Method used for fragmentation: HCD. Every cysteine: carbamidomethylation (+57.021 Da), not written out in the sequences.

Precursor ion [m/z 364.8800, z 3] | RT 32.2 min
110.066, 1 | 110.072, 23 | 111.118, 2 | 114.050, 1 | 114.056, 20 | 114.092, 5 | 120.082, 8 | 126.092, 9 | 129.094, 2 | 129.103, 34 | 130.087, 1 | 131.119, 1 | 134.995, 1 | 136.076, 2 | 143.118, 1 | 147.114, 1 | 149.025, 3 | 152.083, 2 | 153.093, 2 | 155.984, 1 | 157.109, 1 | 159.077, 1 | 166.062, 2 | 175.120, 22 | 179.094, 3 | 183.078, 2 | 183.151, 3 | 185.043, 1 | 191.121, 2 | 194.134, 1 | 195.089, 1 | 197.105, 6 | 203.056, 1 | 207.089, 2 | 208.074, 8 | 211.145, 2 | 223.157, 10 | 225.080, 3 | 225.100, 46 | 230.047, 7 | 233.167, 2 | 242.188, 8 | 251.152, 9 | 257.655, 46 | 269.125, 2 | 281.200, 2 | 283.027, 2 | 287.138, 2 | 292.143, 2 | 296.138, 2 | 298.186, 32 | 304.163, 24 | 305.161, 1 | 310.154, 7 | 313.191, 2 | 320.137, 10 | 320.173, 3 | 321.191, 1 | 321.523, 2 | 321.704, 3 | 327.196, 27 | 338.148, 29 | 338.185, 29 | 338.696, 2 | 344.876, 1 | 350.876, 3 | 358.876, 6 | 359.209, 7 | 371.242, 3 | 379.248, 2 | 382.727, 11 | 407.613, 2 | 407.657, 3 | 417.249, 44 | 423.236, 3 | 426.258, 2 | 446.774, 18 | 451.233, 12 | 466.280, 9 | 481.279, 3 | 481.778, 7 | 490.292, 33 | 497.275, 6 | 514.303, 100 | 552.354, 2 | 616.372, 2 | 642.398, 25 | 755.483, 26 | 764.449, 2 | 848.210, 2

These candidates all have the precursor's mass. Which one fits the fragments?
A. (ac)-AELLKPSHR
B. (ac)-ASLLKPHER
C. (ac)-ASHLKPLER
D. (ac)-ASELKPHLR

Candidate C: (ac)-ASHLKPLER. Tally of matched b and y ions: 3 for A, 5 for B, 14 for C and 4 for D.

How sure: 0.99
Annotated peaks: H immonium = 110.072; b1 = 114.056; y1-H2O = 157.109; y1 = 175.120; b2-H2O = 183.078; internal PL-CO = 183.151; internal SH-CO = 197.105; internal SH-H2O = 207.089; internal PL = 211.145; internal HL-CO = 223.157; internal SH = 225.100; internal LK = 242.188; internal HL = 251.152; y4++ = 257.655; y2-NH3 = 287.138; y7+++ = 298.186; y2 = 304.163; a3 = 310.154; y5-NH3++ = 313.191; b3-H2O = 320.137; internal SHL-H2O = 320.173; y5++ = 321.704; y8+++ = 327.196; b3 = 338.148; internal SHL = 338.185; b6++ = 338.696; parent-H2O+++ = 358.876; parent-NH3+++ = 359.209; internal HLK = 379.248; y3 = 417.249; a4 = 423.236; y7++ = 446.774; b4 = 451.233; internal SHLK = 466.280; y8-NH3++ = 481.778; y8++ = 490.292; y4-NH3 = 497.275; y4 = 514.303; y5 = 642.398; y6 = 755.483